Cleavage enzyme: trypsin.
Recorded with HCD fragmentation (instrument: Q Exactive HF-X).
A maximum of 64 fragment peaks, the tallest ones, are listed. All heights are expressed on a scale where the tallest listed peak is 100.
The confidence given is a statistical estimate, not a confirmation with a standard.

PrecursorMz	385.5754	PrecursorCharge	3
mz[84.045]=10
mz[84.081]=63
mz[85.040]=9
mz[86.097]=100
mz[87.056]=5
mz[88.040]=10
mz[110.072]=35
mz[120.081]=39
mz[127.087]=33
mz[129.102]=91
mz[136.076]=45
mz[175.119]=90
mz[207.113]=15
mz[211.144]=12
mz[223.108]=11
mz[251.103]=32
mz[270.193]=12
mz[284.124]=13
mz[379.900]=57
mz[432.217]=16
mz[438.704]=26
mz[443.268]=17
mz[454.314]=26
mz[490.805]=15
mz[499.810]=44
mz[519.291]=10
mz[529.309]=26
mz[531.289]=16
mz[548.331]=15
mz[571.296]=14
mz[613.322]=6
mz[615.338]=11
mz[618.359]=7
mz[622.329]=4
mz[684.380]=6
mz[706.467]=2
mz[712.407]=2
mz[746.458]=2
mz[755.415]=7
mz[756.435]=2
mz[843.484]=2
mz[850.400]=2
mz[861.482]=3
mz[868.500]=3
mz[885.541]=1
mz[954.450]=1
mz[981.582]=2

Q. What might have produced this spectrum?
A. RLIALRQER
Estimated probability: 0.99

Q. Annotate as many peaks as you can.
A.
mz,ion
84.05,E-H2O immonium
86.10,L/I immonium
127.09,b2-NH3^2
175.12,y1
270.19,b2
379.90,precursor-NH3^3
432.22,y3
443.27,y7^2
454.31,b4
490.81,b8^2
499.81,y8^2
571.30,y4-NH3
684.38,y5-NH3
706.47,b6-NH3
755.42,y6-NH3
868.50,y7-NH3
981.58,y8-NH3

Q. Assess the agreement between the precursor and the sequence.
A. The mass error is 0.0 ppm, as the calculated m/z is 385.5754.

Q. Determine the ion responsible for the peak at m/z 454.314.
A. The peak at m/z 454.314 is the ion b4, which here means the first 4 residues (RLIA), charge 1+.